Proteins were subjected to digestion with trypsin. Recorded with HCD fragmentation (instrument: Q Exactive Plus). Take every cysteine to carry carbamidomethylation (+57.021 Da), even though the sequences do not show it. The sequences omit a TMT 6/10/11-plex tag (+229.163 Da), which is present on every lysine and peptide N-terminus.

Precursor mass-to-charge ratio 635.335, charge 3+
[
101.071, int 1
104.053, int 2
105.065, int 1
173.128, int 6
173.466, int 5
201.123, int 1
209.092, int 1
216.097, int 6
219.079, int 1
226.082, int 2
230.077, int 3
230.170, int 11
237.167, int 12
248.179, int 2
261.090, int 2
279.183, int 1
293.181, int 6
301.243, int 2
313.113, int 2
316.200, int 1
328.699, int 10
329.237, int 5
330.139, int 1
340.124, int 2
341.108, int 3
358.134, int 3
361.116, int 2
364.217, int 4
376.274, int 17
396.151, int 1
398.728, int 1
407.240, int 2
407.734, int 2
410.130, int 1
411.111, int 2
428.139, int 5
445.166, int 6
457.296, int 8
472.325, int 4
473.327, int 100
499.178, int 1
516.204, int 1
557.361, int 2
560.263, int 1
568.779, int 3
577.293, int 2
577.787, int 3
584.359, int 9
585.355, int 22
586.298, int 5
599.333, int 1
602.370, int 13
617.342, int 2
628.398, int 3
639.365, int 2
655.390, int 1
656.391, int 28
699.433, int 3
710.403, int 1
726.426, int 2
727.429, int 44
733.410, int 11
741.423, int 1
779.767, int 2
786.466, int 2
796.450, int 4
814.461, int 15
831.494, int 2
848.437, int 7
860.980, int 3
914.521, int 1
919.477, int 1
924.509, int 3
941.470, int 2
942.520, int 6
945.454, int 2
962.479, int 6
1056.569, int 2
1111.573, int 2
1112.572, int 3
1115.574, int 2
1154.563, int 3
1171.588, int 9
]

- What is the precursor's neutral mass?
  1902.983 Da, obtained as 3 × (m/z − 1.00728).

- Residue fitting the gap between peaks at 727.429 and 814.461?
  Measured gap 87.032 versus residue mass 87.032: a match to serine (S).

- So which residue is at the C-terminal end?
  Lysine (K).

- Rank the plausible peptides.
  VQQAASQNDMEPK
Probability correct: 0.99

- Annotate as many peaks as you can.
  m/z 376.274: y1
m/z 473.327: y2
m/z 237.167: y2^2
m/z 602.370: y3
m/z 733.410: y4
m/z 848.437: y5
m/z 962.479: y6
m/z 329.237: b1
m/z 457.296: b2
m/z 585.355: b3
m/z 656.391: b4
m/z 727.429: b5
m/z 814.461: b6
m/z 942.520: b7
m/z 1056.569: b8
m/z 1171.588: b9
m/z 584.359: y3-H2O
m/z 945.454: y6-NH3
m/z 639.365: b4-NH3
m/z 710.403: b5-NH3
m/z 796.450: b6-H2O
m/z 924.509: b7-H2O
m/z 1154.563: b9-NH3
m/z 301.243: a1
m/z 557.361: a3
m/z 628.398: a4
m/z 699.433: a5
m/z 786.466: a6
m/z 914.521: a7
m/z 216.097: SQ internal
m/z 230.077: ND internal
m/z 261.090: ME internal
m/z 330.139: SQN internal
m/z 358.134: QND internal
m/z 361.116: NDM internal
m/z 445.166: SQND internal
m/z 101.071: Q immonium
m/z 104.053: M immonium
m/z 230.170: tag ion

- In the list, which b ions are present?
  b1, b2, b3, b4, b5, b6, b7, b8 and b9.